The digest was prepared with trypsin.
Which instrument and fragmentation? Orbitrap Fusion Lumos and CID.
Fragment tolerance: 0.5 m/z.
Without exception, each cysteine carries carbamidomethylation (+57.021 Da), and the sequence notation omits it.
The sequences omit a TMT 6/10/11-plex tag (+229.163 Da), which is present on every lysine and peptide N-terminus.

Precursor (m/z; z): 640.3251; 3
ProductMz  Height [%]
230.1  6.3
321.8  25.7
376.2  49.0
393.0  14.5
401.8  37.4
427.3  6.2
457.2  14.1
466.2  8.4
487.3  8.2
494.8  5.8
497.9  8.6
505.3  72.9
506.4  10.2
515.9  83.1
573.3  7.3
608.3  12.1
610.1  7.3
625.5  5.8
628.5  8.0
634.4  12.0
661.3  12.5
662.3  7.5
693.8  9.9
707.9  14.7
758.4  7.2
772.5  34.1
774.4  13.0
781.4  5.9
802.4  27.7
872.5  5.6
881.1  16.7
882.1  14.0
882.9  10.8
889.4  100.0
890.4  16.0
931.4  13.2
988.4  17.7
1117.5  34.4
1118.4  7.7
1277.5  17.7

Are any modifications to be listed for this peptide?
Modifications to report: none.

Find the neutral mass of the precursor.
Subtract 1.00728 from the m/z and multiply the result by 3: 1917.953 Da.

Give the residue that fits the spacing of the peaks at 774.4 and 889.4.
Taking the difference yields 115.0, in agreement with aspartate (D), residue mass 115.0.

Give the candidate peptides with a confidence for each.
ENSTLDVECHEK
Match probability: 0.99

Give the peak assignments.
321.8 = y3++; 376.2 = y1; 401.8 = y4++; 466.2 = y5++; 487.3 = y2-H2O; 494.8 = b7++; 505.3 = y2; 506.4 = y2 iso1; 515.9 = y6++; 573.3 = y7++; 625.5 = y3-NH3; 634.4 = precursor-H2O+++; 661.3 = b4; 707.9 = b10++; 772.5 = b11++; 774.4 = b5; 802.4 = y4; 872.5 = b6-NH3; 889.4 = b6; 890.4 = b6 iso1; 931.4 = y5; 988.4 = b7; 1117.5 = b8; 1118.4 = b8 iso1; 1277.5 = b9

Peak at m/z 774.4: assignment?
m/z 774.4 is assigned as b5, that is, the first 5 residues (ENSTL), charge 1+.

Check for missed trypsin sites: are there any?
Zero.